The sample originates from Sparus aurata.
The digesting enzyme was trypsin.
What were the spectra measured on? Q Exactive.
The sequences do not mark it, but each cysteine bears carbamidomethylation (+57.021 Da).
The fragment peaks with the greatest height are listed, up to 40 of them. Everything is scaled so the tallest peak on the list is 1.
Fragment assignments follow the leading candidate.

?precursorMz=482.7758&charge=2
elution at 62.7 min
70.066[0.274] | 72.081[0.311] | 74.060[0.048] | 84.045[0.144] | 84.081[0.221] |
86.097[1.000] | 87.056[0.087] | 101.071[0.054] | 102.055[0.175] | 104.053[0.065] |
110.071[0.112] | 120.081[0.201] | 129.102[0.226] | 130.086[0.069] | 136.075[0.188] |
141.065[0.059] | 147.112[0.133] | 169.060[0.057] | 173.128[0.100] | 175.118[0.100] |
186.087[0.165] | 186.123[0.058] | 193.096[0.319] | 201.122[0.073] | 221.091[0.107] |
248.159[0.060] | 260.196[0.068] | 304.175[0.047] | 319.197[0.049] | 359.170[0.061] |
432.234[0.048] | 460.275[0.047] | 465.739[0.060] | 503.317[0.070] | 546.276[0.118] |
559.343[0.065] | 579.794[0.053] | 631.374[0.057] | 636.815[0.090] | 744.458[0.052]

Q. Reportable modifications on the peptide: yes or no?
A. No, nothing to report.

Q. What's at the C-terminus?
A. Lysine [K].

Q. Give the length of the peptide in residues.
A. 9 residues.

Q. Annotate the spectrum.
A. [(74.060, "T immonium"), (84.045, "Q-NH3 immonium"), (84.081, "K-NH3 immonium"), (86.097, "L/I immonium"), (101.071, "Q immonium"), (129.102, "y1-H2O"), (130.086, "y1-NH3"), (136.075, "Y immonium"), (147.112, "y1"), (193.096, "a2"), (221.091, "b2"), (248.159, "y2"), (319.197, "y3"), (503.317, "y5"), (631.374, "y6"), (744.458, "y7")]

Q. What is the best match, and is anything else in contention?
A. GYLQALATK
Certainty: 99%

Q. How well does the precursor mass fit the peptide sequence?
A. Referenced to the computed m/z of 482.7767, the error is -2.0 ppm.

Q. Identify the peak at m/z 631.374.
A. m/z 631.374, ion y6, the last 6 residues (QALATK), charge 1+.

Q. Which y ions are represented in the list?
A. y1, y2, y3, y5, y6 and y7.

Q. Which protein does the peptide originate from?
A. Serine/threonine-protein kinase MRCK alpha (CDC42BPA, A0A671WHU1), residues 840 to 848.